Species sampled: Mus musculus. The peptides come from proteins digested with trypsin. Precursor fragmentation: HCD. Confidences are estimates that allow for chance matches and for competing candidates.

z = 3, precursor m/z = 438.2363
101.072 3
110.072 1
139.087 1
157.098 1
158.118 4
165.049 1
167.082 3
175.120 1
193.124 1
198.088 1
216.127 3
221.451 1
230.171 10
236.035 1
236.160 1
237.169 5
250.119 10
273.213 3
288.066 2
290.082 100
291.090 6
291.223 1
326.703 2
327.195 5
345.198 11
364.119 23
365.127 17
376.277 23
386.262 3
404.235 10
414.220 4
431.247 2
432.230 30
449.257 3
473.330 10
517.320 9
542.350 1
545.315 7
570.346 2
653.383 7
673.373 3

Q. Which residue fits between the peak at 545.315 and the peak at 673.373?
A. Difference 128.058, in line with glutamine (Q) (residue mass 128.059).

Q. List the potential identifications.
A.
- [TMT6plex]-DSIQS[Phospho]PK[TMT6plex] - 0.99

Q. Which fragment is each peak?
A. 101.072 is Imm-Q | 230.171 is tag ion | 237.169 is y(2)++ | 345.198 is b(1) | 376.277 is y(1) | 404.235 is a(2) | 414.220 is b(2)-H2O | 432.230 is b(2) | 473.330 is y(2) | 517.320 is a(3) | 542.350 is y(3)-H3PO4 | 545.315 is b(3) | 673.373 is b(4)

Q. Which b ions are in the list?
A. b1, b2, b3 and b4.

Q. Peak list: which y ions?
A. y1 and y2.